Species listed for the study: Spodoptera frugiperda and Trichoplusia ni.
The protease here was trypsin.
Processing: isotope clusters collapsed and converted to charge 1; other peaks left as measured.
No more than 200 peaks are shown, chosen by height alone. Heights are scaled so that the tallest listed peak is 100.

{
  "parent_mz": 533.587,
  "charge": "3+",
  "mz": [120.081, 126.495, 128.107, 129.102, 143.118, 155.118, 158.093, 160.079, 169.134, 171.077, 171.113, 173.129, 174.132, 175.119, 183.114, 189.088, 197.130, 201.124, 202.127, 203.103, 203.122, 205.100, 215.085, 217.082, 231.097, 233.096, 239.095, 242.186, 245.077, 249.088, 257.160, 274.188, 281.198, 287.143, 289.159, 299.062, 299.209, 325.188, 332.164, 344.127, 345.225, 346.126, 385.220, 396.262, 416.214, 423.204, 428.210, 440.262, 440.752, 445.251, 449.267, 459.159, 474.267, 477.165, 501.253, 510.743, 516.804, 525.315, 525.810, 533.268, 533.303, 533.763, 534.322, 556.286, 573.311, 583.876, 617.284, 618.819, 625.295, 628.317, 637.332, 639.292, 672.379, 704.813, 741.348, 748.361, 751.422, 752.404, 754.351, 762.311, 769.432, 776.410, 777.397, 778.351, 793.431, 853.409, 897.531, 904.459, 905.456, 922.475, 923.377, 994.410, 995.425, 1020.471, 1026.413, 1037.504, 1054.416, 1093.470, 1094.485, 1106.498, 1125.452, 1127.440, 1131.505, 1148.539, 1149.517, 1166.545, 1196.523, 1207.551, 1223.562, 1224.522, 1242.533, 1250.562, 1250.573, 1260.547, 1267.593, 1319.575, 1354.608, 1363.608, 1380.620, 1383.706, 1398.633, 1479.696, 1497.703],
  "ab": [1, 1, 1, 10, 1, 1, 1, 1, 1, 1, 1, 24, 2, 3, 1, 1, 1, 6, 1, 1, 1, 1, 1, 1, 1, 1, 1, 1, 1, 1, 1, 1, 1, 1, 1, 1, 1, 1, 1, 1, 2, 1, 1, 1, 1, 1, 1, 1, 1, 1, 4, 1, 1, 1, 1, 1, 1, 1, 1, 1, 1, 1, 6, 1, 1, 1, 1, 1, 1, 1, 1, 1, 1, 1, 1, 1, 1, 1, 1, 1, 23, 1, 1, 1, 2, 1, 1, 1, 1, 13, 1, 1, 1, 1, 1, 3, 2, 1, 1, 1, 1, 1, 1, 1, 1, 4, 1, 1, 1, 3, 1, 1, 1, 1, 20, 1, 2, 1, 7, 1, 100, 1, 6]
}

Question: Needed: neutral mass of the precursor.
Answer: 1597.739 Da, calculated as (m/z − 1.00728) × 3.

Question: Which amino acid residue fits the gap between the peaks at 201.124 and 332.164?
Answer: A difference of 131.040 is observed; it matches methionine (M), residue mass 131.040.

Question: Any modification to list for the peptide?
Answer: None to report.

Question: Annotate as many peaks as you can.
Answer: 175.119: y1 +R, 274.188: y2 +V, 345.225: y3 +A, 474.267: y4 +E, 637.332: y5 +Y, 793.431: y6 +R, 922.475: y7 +E, 1037.504: y8 +D, 1166.545: y9 +E, 1267.593: y10 +T, 423.204: y10^3, 1398.633: y11 +M, 1497.703: y12 +V, 201.124: b2 +TV, 332.164: b3 +M, 158.093: y1-NH3, 257.160: y2-NH3, 776.410: y6-NH3, 904.459: y7-H2O, 1020.471: y8-NH3, 510.743: y8-NH3^2, 1148.539: y9-H2O, 1149.517: y9-NH3, 1250.562: y10-NH3, 625.295: y10-H2O^2, 1380.620: y11-H2O, 1479.696: y12-H2O, 183.114: b2-H2O, 173.129: a2, 143.118: internal AV-CO, 171.113: internal AV, 203.103: internal TE-CO, 205.100: internal MT-CO, 215.085: internal MT-H2O, 217.082: internal ED-CO, 231.097: internal TE, 233.096: internal MT, 245.077: internal ED, 346.126: internal TED, 477.165: internal MTED, 174.132: a2 13C, 202.127: b2 13C, 905.456: y7-H2O 13C

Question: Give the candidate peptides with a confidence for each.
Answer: TVMTEDERYEAVR
Match confidence: 0.99